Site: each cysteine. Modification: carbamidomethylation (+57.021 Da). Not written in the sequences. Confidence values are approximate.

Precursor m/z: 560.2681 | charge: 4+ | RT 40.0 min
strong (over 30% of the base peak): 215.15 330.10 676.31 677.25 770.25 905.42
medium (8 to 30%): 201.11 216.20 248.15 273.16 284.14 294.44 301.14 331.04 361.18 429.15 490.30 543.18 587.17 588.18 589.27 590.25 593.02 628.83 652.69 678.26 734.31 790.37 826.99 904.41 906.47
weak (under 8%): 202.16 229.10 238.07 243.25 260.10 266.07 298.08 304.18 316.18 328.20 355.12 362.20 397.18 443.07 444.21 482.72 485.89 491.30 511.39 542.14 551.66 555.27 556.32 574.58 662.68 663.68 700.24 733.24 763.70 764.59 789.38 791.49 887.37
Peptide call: [Gln->pyro-Glu]-QTAAYGHFGRHDVDLPWER
Probability correct: 0.99
Calculated monoisotopic mass: 2237.0402 Da
Mass error: +1.4 ppm
Bond coverage: 7 of 18
Protein: S-adenosylmethionine synthase (metK, P54419)
Position in protein: 368-386
Taxon: Bacillus subtilis
Observed mass: 2237.043 Da
Order taken from the database: Q1-T2, Y5-D14, E18-R19
Ions assigned: b_3-H2O 266.07, b_3 284.14, y_4^2 294.44, y_2 304.18, b_4 355.12, y_3 490.30, y_3+i 491.30, y_4 587.17, y_4+i 588.18, y_15^3 628.83, y_16^3 or y_10-H2O^2 652.69, y_17^3 676.31, b_14^2 770.25

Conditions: organism=Bacillus subtilis subsp. subtilis NCIB 3610 = ATCC 6051 = DSM 10. Recorded for this sample: strain: NCIB 3610; material: pellicle biofilm cells; time: 28 h. The sample was digested using trypsin. The spectra were recorded with HCD fragmentation. Low-resolution MS/MS; allow 0.5 m/z on fragment masses.